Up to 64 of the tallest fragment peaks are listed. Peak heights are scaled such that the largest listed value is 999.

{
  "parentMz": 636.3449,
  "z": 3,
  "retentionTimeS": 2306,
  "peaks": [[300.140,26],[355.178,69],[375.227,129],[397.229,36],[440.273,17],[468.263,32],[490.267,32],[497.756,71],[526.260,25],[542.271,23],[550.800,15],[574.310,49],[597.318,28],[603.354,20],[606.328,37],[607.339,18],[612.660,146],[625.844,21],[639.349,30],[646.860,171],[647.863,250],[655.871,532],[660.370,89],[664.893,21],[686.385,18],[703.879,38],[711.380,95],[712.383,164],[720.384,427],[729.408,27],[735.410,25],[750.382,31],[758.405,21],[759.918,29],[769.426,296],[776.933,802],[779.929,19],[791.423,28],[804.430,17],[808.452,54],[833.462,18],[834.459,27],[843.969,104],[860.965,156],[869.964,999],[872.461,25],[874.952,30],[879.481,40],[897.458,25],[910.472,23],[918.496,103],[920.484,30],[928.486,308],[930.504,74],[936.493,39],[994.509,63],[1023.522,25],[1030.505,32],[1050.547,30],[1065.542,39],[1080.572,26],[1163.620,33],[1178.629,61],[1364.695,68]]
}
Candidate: APWLEPLRGP(+15.99)NGLDLSR (confidence 25%) or APWLEP(+15.99)LRGPNGLDLSR (confidence 15%)
The fragments leave the site open.
Assignments for the leading candidate:
mz,ion
355.178,b3
397.229,int(PWL)
468.263,b4
490.267,y4
542.271,y10-NH3^2
550.800,y10^2
597.318,b5
603.354,y5
607.339,y11^2
646.860,y12-H2O^2
655.871,y12^2
660.370,y6
711.380,y13-H2O^2
720.384,y13^2
776.933,y14^2
860.965,y15-H2O^2
869.964,y15^2
918.496,y16^2

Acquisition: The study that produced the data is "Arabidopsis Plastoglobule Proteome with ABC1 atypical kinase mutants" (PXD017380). Sampled organism(s): Arabidopsis thaliana. Sample details: strain: Col-0; time: 2.5 weeks growth; medium: soil, 16 hour photoperiod. enzyme=trypsin. The instrument in this experiment was Q Exactive.